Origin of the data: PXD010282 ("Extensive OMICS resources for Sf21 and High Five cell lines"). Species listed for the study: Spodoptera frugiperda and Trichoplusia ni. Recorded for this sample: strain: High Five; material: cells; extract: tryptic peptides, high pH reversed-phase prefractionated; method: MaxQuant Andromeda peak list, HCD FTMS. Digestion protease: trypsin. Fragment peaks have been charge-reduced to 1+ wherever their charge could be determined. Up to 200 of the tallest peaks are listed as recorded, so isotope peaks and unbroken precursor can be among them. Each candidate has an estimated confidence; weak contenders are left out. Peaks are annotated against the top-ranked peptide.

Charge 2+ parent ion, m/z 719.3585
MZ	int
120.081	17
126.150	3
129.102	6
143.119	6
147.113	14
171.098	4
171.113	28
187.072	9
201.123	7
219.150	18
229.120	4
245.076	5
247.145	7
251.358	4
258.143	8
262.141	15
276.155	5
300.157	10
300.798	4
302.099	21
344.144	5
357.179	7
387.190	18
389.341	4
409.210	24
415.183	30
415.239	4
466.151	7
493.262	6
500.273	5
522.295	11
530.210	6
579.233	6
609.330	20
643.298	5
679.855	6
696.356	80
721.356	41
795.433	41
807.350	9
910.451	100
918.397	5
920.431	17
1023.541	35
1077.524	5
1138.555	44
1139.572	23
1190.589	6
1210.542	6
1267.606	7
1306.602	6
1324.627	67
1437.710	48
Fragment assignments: 147.113 [y(1) +K], 262.141 [y(2) +D], 409.210 [y(3) +F], 522.295 [y(4) +L], 609.330 [y(5) +S], 696.356 [y(6) +S], 795.433 [y(7) +V], 910.451 [y(8) +D], 1023.541 [y(9) +L], 1138.555 [y(10) +D], 1267.606 [y(11) +E], 1324.627 [y(12) +G], 171.113 [b(2) +LG], 300.157 [b(3) +E], 415.183 [b(4) +D], 643.298 [b(6) +LD], 129.102 [y(1)-H2O], 1306.602 [y(12)-H2O], 143.119 [a(2)], 387.190 [a(4)], 1437.710 [parent], 187.072 [int(GE)], 201.123 [int(SL)], 229.120 [int(DL)], 245.076 [int(ED)], 302.099 [int(GED)], 344.144 [int(DLD)], 120.081 [immonium F]
Likeliest peptide: LGEDLDVSSLFDK (99%)
Chemical formula: C63H100N14O24
Matched intensity: 76%
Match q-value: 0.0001